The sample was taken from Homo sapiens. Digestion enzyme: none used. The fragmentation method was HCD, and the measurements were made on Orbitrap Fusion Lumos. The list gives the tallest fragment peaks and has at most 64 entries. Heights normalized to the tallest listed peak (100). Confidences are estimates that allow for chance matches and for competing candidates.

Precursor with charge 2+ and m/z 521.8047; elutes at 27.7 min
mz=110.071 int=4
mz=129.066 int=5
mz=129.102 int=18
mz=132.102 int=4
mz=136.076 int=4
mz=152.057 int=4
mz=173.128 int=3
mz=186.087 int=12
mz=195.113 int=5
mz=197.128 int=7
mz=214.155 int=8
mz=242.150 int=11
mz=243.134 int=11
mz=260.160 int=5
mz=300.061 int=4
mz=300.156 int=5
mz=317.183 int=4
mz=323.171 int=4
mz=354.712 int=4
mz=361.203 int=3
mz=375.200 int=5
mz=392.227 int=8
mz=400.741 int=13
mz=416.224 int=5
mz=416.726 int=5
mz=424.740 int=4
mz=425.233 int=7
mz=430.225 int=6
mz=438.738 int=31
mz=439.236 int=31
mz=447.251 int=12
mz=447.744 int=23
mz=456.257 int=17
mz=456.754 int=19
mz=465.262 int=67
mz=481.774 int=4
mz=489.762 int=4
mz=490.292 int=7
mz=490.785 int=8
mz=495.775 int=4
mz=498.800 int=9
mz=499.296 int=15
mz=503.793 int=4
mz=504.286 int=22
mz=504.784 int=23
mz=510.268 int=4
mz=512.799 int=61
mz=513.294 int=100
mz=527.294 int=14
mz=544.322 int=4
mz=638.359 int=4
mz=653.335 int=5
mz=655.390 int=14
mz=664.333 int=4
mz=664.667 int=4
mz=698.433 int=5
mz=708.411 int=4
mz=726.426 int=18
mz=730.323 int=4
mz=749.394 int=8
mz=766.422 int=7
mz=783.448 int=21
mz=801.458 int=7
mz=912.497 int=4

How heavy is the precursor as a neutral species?
Computed: 1041.595 Da. Method: (m/z − 1.00728) × 2.

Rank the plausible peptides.
QLREKAGQL
Confidence in the match: secure

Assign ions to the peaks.
132.102,y1
260.160,y2
317.183,y3
801.458,y7
242.150,b2
527.294,b4
655.390,b5
726.426,b6
783.448,b7
392.227,b7(2+)
456.257,b8(2+)
243.134,y2-NH3
300.156,y3-NH3
510.268,b4-NH3
638.359,b5-NH3
708.411,b6-H2O
354.712,b6-H2O(2+)
766.422,b7-NH3
447.251,b8-H2O(2+)
447.744,b8-NH3(2+)
214.155,a2
499.296,a4
698.433,a6
512.799,parent-H2O(2+)
513.294,parent-NH3(2+)
129.066,int. AG
186.087,int. GQ

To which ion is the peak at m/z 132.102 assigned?
m/z 132.102 is y1: the last residue (L), charge 1+.

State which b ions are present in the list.
b2, b4, b5, b6, b7 and b8.

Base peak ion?
m/z 513.294 is due to parent-NH3(2+), that is, the whole peptide after loss of ammonia.

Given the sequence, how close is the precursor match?
The m/z should be 521.8038 in theory, so the error is +1.7 ppm.